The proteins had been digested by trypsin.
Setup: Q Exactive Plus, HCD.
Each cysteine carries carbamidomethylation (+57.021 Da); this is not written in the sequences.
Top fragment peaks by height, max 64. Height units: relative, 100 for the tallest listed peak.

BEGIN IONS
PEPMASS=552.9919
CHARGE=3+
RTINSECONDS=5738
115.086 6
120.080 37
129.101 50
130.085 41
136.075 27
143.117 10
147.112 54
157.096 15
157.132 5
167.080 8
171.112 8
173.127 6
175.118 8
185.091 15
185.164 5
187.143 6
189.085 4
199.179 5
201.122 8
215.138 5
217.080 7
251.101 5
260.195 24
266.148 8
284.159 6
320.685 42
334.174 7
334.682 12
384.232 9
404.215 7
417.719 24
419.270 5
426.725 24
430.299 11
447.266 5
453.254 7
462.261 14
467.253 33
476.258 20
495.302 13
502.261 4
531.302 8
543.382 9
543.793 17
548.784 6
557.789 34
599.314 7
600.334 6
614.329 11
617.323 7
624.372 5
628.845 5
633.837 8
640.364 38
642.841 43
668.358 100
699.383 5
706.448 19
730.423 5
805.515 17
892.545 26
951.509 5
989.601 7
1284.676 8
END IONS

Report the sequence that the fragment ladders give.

The uncharged mass of the precursor at m/z 552.9919 (3+) is 1655.954 Da.

y series from the C-terminal end, starting value H2O + H+ (19.018):
y1 147.112: +128.094 = K
y2 260.195: +113.083 = L/I
y4 430.299: +170.104 = perhaps A + V, or G + L/I (order unknown)
y5 543.382: +113.083 = L/I
y6 706.448: +163.066 = Y
y7 805.515: +99.067 = V
y8 892.545: +87.030 = S
y9 989.601: +97.056 = P
The last y ion falls 667.36 short of MH+, which corresponds to a stretch that the mass alone does not identify

Series: b; read from: N-terminus; start: a proton (1.007):
b 384.232: +383.225 = a stretch that the mass alone does not identify
b 531.302: +147.070 = F
b 668.358: +137.056 = H
b 951.509: +283.151 = perhaps P + W (order unknown)
b 1284.676: +333.167 = perhaps F + W (order unknown)
Gap between the last b ion and the whole peptide (MH+, less water): 354.27 = a stretch that the mass alone does not identify

b 1284.676 plus y 430.299 differs from the neutral mass plus two protons by 57.01 = G
b 1284.676 plus y 260.195 differs from the neutral mass plus two protons by 113.10 = L/I

What the steps support is <gap 383.225>FHPSVYLGLLK; they leave the rest open. Any L could be I.

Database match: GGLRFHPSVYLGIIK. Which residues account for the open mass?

Gap 383.225 -> GGLR (383.228)
Calculated mass 1655.951 Da; observed 1655.954 Da.

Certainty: secure
Peak assignments: b6 = 668.358 | y1 = 147.112 | y1-H2O = 129.101 | b12²⁺ = 642.841 | y1-NH3 = 130.085 | a6 = 640.364 | F immonium = 120.080 | b10²⁺ = 557.789 | b9-H2O²⁺ = 467.253 | Y immonium = 136.075 | y8 = 892.545 | b8²⁺ = 426.725 | b8-H2O²⁺ = 417.719 | y2 = 260.195 | b9²⁺ = 476.258 | y6 = 706.448 | y7 = 805.515 | internal PS = 185.091 | internal PS-CO = 157.096 | y9²⁺ = 495.302 | b6²⁺ = 334.682 | y4 = 430.299 | b11²⁺ = 614.329 | internal GL-CO = 143.117 | y5 = 543.382 | b4 = 384.232 | internal PS-H2O = 167.080 | b12-H2O²⁺ = 633.837 | internal PSV-H2O = 266.148 | b12 = 1284.676 | b5 = 531.302 | internal GL = 171.112 | internal PSVYLG = 617.323 | y9 = 989.601 | internal YLG = 334.174 | internal PSV = 284.159 | y3²⁺ = 187.143 | b10-H2O²⁺ = 548.784 | y11-NH3²⁺ = 628.845 | b9 = 951.509 | b13²⁺ = 699.383